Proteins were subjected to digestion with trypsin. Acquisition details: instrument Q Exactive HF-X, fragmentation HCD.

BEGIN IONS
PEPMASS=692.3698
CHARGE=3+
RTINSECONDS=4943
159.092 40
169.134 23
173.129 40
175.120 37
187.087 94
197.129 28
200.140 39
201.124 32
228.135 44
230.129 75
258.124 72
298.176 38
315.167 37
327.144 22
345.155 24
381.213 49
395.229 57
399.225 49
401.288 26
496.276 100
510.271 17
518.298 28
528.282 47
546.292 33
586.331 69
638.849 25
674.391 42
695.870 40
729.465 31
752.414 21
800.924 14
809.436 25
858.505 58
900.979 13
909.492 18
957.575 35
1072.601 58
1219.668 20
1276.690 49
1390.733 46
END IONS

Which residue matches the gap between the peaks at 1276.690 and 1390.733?
Peak-to-peak difference 114.043; matches asparagine (N), residue mass 114.043.

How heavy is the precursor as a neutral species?
2074.088 Da, obtained as 3 × (m/z − 1.00728).

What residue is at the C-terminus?
Arginine [R].

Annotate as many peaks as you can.
175.120 [y1] | 401.288 [y3] | 729.465 [y6] | 858.505 [y7] | 957.575 [y8] | 1072.601 [y9] | 1219.668 [y10] | 1276.690 [y11] | 638.849 [y11^2+] | 1390.733 [y12] | 695.870 [y12^2+] | 752.414 [y13^2+] | 809.436 [y14^2+] | 909.492 [y16^2+] | 258.124 [b2] | 345.155 [b3] | 800.924 [y14-17^2+] | 900.979 [y16-17^2+] | 327.144 [b3-18] | 230.129 [a2] | 173.129 [int(SL-28)] | 200.140 [int(AK)] | 201.124 [int(SL)] | 228.135 [int(LN)] | 315.167 [int(SLN)] | 159.092 [imm(W)]

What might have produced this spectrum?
{"AWSLNLNGFDVEEAKILR": "99%"}